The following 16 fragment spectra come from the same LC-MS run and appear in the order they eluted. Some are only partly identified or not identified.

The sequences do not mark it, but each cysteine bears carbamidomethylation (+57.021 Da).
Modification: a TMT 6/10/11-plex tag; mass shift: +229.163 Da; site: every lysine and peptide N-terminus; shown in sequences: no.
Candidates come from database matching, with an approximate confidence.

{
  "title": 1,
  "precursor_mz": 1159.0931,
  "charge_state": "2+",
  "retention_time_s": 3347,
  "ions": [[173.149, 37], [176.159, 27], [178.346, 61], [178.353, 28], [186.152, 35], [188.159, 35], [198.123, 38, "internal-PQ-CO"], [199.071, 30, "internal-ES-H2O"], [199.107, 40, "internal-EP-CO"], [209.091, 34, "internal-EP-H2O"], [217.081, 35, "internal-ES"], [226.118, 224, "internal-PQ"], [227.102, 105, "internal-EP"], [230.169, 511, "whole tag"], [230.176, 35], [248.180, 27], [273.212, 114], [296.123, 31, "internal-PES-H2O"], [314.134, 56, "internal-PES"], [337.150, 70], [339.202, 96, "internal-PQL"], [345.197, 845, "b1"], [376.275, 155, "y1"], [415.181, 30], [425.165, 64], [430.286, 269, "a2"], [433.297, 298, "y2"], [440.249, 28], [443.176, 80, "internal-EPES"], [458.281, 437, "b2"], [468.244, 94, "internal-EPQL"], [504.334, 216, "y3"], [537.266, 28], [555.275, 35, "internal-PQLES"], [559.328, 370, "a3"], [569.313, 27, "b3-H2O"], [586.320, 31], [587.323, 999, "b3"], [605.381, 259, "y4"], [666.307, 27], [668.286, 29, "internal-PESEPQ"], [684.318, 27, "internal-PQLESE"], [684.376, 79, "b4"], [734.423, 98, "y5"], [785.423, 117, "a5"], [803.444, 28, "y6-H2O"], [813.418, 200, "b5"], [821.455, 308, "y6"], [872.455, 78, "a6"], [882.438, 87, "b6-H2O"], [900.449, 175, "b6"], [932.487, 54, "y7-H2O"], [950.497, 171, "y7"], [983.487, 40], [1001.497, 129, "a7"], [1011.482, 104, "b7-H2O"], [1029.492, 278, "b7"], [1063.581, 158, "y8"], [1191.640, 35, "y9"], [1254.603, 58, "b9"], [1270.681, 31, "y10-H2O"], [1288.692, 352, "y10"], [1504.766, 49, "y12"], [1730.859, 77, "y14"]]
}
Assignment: DLEPESEPQLESETAGK
Estimated probability: 99%

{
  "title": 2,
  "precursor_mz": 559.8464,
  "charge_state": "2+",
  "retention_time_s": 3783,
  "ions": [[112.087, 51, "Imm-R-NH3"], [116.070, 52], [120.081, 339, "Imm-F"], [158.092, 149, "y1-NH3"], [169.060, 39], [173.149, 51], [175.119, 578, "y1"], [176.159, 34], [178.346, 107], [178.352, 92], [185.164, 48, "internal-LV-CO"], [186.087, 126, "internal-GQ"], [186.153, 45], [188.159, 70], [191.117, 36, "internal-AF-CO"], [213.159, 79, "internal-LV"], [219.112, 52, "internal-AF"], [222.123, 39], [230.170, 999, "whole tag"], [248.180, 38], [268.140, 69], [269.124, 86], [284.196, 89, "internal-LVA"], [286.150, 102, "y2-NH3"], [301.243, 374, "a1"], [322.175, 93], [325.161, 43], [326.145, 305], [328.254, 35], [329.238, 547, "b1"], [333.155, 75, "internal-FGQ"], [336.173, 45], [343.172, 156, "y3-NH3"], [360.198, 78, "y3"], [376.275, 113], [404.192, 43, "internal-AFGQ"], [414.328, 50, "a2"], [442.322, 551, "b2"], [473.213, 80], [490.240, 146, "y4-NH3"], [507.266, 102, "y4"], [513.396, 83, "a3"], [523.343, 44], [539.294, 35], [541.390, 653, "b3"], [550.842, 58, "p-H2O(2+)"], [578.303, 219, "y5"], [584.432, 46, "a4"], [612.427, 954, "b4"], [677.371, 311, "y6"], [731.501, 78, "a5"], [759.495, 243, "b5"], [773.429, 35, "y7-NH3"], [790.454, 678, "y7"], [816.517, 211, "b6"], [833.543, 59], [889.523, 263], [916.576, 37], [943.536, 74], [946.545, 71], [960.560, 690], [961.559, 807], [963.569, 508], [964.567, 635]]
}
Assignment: VLVAFGQR
Estimated probability: 99%

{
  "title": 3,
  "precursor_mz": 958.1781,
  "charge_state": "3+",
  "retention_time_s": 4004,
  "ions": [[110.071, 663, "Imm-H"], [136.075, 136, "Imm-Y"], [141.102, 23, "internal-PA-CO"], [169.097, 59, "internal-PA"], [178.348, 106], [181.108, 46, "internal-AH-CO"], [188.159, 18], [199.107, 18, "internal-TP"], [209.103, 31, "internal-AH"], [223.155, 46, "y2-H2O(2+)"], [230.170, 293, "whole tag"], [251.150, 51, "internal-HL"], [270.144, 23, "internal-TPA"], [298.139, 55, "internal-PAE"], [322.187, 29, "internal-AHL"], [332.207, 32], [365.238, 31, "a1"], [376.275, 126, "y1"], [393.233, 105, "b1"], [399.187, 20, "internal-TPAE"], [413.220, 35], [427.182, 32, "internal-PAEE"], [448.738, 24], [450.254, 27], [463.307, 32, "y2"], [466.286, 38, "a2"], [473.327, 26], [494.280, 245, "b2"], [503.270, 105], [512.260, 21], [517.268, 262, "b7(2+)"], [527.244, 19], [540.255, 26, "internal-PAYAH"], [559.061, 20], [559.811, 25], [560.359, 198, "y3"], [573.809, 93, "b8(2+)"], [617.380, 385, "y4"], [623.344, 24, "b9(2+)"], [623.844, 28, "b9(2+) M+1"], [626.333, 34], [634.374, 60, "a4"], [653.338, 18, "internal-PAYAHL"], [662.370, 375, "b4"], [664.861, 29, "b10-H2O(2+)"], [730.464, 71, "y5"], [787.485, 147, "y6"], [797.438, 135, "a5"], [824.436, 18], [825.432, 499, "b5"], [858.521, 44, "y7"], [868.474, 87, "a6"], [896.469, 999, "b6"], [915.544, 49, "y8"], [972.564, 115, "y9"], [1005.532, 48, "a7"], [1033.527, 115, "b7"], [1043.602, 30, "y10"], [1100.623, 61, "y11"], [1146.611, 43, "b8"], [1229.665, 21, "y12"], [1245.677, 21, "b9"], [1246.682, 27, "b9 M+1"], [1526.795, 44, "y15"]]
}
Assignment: YTPAYAHLVTPAEEGAGGAGLGPSK
Estimated probability: 99%

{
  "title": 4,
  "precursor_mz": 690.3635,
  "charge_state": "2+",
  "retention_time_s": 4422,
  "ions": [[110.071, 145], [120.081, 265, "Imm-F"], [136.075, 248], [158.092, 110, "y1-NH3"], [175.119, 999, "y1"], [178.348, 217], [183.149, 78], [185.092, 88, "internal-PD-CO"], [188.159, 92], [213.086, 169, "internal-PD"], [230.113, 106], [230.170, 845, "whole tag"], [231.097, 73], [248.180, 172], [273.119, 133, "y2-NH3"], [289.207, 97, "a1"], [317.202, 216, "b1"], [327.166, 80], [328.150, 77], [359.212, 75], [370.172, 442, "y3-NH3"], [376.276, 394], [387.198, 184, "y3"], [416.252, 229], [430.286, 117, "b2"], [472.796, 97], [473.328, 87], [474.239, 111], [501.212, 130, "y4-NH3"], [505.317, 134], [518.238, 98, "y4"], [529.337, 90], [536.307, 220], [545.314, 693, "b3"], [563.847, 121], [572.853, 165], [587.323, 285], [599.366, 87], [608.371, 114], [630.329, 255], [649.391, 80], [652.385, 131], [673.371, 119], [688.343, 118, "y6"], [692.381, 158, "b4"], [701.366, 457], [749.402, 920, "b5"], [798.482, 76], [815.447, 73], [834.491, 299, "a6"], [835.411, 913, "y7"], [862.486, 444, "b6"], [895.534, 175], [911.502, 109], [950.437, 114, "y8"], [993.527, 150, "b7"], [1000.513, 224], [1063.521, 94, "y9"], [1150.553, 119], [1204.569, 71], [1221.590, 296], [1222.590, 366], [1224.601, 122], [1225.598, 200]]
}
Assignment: SLDFGIMPDR
Estimated probability: 99%

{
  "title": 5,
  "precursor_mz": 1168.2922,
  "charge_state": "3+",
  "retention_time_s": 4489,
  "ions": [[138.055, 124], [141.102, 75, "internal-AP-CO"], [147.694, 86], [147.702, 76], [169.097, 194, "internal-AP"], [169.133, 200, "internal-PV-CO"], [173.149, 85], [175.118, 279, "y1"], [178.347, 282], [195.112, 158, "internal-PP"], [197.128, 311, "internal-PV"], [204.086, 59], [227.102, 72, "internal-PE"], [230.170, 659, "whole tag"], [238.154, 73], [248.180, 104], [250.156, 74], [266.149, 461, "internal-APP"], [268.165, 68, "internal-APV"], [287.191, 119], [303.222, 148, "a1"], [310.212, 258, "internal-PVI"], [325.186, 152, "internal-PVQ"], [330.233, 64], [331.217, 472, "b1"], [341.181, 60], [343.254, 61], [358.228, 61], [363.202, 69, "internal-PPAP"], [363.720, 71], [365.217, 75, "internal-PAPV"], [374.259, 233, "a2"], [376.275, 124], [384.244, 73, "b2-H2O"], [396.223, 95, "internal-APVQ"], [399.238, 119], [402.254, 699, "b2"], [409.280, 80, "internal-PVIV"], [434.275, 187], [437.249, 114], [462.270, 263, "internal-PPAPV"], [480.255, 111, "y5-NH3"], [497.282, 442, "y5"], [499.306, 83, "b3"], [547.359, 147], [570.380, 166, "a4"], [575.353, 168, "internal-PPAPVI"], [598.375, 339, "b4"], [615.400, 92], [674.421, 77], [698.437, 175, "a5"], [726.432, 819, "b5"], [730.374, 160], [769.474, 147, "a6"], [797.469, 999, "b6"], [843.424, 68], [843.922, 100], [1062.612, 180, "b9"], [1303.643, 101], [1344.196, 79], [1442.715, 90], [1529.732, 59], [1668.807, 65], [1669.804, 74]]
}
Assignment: TAPVQAPPAPVIVTETPEPAM(ox)TSGVYRPPGAR
Estimated probability: 45%
Other contenders: TAPVQAPPAP(ox)VIVTETPEPAMTSGVYRPPGAR, probability 40%
Localization is not certain.

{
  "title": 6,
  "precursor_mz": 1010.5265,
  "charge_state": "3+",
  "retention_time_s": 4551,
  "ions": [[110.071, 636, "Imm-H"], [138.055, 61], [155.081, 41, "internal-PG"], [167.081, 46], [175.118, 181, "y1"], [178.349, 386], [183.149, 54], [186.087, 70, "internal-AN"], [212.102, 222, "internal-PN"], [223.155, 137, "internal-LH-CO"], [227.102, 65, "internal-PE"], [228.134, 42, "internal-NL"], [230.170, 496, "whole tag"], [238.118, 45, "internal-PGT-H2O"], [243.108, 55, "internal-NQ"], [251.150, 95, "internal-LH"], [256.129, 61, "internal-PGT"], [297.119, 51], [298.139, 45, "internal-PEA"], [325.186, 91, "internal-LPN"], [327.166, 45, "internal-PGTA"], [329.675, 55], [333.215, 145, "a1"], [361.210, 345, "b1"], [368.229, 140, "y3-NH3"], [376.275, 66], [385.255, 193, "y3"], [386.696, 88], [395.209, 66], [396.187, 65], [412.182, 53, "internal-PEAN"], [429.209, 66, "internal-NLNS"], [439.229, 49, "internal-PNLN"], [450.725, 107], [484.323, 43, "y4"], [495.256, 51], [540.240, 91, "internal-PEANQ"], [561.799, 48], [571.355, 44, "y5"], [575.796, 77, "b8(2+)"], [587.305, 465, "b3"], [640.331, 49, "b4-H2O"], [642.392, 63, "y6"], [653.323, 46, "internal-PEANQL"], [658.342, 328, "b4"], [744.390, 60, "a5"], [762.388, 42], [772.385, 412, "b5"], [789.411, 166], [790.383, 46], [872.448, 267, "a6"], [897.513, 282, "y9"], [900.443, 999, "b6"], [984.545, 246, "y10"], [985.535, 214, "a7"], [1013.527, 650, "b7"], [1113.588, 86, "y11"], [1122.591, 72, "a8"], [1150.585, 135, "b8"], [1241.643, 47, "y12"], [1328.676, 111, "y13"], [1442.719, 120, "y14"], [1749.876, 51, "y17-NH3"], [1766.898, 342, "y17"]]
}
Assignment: MPEANQLHLPNLNSQESPGTASVPLR
Estimated probability: 99%

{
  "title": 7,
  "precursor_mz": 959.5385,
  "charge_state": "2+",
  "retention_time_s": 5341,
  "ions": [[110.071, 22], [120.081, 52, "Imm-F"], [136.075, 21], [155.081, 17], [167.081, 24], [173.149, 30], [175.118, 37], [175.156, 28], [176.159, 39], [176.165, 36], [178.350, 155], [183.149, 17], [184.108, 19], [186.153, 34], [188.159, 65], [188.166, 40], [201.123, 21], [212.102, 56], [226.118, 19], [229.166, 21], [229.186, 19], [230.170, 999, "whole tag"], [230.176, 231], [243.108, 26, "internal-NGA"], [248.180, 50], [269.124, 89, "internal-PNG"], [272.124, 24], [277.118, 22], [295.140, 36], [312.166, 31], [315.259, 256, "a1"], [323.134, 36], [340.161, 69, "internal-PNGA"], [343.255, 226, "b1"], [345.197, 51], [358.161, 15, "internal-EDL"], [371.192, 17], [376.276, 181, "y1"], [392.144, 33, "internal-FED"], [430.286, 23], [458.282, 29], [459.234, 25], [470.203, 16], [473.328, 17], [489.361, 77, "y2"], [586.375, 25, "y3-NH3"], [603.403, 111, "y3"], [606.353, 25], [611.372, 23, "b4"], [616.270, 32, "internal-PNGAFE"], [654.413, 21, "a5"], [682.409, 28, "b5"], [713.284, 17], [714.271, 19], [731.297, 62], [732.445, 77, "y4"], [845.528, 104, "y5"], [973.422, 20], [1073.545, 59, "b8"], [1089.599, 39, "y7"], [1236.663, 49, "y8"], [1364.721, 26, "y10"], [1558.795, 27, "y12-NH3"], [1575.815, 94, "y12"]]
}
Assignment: IPNGAFEDLENLK
Estimated probability: 99%

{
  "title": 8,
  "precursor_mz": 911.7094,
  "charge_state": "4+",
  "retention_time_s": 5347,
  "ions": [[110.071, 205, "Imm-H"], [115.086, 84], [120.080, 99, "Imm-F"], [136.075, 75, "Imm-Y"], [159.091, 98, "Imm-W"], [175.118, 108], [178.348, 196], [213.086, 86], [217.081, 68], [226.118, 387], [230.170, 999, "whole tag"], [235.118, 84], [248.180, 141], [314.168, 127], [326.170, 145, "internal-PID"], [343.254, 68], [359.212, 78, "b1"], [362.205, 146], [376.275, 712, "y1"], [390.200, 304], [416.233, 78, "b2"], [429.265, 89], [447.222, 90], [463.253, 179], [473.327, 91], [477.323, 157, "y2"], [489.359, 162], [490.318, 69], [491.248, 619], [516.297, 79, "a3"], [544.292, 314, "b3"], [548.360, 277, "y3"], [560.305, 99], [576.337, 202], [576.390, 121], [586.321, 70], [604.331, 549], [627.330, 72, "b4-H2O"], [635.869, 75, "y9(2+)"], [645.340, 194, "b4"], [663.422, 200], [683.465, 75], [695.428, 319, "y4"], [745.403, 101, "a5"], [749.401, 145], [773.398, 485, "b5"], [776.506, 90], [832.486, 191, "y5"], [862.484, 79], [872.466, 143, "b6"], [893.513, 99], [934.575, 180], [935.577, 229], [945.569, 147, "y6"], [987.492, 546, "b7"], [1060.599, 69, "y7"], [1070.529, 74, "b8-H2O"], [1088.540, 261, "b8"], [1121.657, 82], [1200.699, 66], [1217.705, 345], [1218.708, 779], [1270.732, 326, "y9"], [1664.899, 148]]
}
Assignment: EGQTQVDTPQIGDMAYWSHPIDLHFATK
Estimated probability: 99%
Likely interfering peptide: CTLPWGTLSSLK [z=2] - 489.359 [y2], 491.248 [b2], 576.390 [y3], 604.331 [b3], 663.422 [y4], 776.506 [y5], 934.575 [y7], 1217.705 [y9]

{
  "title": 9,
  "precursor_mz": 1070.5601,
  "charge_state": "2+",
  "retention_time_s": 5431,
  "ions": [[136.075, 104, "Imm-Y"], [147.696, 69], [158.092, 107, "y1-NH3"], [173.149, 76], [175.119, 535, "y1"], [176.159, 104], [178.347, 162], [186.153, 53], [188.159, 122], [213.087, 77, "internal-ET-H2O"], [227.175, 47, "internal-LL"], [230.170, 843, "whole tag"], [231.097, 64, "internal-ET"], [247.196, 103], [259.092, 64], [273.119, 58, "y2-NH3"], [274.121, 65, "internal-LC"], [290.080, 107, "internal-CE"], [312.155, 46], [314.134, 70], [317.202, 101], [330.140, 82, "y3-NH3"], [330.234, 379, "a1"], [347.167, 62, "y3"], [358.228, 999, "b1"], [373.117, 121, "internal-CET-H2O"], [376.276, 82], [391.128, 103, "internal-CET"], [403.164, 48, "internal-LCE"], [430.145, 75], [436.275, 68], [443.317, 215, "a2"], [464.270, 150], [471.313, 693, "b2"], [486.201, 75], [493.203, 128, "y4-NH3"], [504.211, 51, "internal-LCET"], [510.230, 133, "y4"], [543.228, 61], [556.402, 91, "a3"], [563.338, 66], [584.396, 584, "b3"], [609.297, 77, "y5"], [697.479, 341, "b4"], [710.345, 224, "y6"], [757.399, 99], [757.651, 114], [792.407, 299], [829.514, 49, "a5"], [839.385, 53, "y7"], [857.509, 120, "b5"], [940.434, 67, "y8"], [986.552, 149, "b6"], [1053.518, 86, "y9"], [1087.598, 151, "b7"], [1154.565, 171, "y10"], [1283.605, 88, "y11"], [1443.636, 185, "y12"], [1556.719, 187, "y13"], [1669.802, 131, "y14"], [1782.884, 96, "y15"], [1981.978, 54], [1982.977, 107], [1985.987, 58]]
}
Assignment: QLLLCETLTETVYGDR
Estimated probability: 99%

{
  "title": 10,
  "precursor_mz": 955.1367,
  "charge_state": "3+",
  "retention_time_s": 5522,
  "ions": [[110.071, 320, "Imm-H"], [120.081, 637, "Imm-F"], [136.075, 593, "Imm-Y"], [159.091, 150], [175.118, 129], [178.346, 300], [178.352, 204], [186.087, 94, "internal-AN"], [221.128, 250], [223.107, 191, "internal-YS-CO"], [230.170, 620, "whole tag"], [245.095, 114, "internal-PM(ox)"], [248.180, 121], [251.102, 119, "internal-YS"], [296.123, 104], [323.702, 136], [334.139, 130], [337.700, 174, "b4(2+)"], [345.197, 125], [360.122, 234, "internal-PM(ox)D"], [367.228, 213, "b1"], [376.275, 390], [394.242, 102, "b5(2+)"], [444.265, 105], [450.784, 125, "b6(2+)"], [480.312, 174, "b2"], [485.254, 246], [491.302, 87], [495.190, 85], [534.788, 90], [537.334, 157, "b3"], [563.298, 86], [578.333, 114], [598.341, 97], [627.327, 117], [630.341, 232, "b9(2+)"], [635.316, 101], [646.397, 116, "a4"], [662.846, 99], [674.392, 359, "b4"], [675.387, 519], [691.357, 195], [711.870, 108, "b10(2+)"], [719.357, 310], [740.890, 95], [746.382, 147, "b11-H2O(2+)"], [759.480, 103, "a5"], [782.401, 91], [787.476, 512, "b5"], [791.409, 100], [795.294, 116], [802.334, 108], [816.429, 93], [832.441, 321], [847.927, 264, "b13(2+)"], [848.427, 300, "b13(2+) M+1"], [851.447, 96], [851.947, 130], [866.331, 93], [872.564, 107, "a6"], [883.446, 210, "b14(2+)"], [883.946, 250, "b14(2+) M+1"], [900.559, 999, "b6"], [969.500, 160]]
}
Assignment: HIGHLLPM(ox)DYSANAIAFYSYTFS
Estimated probability: 90%

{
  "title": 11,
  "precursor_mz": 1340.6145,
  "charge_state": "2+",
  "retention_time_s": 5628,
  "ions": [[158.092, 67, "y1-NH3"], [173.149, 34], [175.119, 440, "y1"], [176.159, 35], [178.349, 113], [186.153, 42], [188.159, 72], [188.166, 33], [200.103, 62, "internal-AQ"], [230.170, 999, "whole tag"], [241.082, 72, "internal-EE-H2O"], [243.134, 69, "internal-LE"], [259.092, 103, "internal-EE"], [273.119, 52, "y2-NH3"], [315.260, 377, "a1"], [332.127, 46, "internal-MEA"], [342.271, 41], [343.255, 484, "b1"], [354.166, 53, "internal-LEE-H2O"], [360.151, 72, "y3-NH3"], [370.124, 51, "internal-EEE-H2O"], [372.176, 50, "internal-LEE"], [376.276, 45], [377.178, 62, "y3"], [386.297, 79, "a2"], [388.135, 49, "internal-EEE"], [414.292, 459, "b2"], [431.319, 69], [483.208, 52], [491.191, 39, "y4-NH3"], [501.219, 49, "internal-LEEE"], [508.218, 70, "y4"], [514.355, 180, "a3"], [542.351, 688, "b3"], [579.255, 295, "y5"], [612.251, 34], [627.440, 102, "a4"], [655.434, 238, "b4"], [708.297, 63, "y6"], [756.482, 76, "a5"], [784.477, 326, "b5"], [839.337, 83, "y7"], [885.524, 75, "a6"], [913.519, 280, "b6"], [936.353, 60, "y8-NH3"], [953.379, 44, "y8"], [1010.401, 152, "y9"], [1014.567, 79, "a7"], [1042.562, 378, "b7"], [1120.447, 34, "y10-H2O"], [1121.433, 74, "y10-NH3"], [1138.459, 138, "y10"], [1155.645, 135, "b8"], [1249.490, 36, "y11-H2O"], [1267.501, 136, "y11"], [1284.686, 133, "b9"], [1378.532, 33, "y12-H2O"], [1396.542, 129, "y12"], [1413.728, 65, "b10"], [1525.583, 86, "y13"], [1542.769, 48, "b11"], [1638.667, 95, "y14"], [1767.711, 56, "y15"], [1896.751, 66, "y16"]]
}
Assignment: IAQLEEELEEEQGNMEAMSDR
Estimated probability: 99%

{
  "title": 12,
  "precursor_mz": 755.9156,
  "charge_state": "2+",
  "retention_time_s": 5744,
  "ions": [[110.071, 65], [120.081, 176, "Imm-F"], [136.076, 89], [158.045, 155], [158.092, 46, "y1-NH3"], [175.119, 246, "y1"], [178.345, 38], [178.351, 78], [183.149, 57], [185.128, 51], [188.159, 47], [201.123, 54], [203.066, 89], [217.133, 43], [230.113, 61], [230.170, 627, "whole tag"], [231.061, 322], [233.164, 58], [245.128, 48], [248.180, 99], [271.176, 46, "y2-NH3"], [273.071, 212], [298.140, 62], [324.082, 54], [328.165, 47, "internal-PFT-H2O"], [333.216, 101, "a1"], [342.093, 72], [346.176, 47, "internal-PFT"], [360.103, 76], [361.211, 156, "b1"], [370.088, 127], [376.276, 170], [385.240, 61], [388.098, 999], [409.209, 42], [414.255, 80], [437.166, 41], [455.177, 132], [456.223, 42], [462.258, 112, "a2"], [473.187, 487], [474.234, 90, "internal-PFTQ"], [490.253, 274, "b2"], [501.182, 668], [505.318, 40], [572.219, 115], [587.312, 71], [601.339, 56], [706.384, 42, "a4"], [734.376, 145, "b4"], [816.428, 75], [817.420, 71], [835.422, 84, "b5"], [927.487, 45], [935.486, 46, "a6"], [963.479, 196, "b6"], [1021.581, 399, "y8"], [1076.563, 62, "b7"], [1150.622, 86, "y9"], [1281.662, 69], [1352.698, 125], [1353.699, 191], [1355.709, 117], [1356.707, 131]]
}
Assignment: MEPFTQIFLR
Estimated probability: 99%

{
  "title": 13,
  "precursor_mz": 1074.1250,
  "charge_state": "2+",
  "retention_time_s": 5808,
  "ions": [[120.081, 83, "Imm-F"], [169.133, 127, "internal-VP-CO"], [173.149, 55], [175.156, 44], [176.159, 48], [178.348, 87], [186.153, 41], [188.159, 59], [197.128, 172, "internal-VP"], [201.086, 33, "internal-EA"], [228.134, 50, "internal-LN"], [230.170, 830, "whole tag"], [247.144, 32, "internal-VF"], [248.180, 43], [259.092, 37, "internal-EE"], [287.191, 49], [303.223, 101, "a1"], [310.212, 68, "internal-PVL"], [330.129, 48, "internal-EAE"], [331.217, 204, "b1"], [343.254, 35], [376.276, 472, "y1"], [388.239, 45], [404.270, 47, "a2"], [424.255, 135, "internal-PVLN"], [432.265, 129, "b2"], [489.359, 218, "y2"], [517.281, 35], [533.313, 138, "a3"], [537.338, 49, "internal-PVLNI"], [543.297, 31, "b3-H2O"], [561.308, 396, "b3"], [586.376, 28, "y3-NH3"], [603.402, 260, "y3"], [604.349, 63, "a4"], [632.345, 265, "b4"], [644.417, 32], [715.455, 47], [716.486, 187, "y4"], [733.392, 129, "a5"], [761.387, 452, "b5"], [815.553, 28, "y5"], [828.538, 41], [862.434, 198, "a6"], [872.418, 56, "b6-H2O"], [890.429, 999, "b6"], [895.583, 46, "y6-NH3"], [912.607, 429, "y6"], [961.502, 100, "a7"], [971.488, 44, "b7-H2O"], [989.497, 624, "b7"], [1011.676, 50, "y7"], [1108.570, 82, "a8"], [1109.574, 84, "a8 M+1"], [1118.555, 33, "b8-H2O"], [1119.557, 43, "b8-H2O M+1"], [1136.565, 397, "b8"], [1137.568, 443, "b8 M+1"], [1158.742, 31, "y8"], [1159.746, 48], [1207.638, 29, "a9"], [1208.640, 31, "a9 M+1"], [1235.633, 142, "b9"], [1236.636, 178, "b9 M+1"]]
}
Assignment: TTEAEEVFVPVLNIK
Estimated probability: 90%

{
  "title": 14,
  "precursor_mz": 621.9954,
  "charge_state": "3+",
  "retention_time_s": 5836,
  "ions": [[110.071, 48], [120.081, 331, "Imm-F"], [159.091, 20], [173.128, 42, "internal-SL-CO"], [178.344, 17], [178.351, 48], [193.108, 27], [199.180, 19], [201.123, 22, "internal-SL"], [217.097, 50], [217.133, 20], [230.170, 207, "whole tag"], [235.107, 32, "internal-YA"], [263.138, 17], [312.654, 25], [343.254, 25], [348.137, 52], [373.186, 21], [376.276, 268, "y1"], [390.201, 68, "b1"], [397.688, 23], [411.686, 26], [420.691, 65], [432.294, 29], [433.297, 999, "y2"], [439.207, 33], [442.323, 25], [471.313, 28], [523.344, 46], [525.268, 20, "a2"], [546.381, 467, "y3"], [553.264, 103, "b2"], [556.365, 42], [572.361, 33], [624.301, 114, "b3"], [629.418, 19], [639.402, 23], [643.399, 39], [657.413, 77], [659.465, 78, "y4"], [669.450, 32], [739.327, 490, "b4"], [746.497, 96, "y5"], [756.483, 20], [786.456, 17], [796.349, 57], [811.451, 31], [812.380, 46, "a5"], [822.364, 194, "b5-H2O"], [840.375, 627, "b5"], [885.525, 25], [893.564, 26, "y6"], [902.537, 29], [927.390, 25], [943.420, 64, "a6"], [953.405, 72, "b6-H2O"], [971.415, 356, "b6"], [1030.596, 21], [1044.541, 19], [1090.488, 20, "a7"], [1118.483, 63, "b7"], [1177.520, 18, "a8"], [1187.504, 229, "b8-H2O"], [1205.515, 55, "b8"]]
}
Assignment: CYADTMFSLLGK
Estimated probability: 99%

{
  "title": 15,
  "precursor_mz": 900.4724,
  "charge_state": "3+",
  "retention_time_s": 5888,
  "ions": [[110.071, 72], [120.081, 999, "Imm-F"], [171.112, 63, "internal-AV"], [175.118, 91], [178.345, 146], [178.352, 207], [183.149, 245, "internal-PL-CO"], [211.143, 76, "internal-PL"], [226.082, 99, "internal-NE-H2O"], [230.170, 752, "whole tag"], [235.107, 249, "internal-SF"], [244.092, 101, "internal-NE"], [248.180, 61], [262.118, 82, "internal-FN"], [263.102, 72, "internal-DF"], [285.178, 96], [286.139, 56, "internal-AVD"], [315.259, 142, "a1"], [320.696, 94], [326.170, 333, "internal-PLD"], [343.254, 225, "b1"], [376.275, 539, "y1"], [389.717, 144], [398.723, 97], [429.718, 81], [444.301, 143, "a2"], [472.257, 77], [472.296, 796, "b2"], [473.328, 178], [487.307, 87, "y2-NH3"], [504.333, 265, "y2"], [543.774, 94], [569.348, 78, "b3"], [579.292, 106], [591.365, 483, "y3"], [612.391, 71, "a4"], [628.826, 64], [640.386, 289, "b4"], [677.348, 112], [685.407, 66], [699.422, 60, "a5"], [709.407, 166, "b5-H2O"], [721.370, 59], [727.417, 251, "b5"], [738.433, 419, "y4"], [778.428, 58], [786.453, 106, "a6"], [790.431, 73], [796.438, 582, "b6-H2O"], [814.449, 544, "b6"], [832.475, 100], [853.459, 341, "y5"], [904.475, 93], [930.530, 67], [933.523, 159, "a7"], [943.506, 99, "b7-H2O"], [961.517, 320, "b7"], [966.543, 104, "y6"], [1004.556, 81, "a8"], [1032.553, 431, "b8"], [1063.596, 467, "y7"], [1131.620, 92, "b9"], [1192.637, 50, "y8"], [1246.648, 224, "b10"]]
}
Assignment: LEPASSFAVDFNEPLDFSQK
Estimated probability: 99%

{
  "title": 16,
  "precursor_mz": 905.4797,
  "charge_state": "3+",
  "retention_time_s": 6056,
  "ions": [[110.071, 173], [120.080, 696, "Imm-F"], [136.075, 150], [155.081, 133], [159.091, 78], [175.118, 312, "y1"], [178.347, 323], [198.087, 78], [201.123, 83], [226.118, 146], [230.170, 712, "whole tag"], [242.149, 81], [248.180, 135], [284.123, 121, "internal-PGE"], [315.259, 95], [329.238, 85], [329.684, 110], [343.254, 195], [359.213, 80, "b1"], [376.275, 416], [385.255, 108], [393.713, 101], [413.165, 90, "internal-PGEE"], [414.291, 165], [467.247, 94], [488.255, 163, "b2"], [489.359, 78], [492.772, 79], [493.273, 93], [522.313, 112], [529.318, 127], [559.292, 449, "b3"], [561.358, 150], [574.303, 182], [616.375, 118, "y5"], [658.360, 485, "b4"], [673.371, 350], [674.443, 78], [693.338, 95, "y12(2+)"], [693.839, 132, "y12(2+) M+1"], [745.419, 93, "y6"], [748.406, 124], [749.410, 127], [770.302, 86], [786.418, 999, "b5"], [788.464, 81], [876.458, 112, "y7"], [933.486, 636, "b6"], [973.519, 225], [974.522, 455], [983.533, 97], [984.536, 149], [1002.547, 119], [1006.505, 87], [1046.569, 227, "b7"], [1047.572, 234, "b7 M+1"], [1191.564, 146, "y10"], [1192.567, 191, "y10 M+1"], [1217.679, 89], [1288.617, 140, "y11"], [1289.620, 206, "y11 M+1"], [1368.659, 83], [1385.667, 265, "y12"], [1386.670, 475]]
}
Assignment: EEAVQFLLGLPPGEEMELVTQR
Estimated probability: 99%

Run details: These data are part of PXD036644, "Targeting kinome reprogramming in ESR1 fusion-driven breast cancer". The study's record names Homo sapiens and Mus musculus. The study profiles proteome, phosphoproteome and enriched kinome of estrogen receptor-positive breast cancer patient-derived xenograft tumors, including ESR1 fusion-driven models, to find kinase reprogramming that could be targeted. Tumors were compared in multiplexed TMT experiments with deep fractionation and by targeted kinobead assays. Sample conditions: material: patient-derived xenograft tumor; clinical group: ER-positive breast cancer; fraction: 04. Proteins were digested with trypsin. Setup: LTQ Orbitrap, HCD.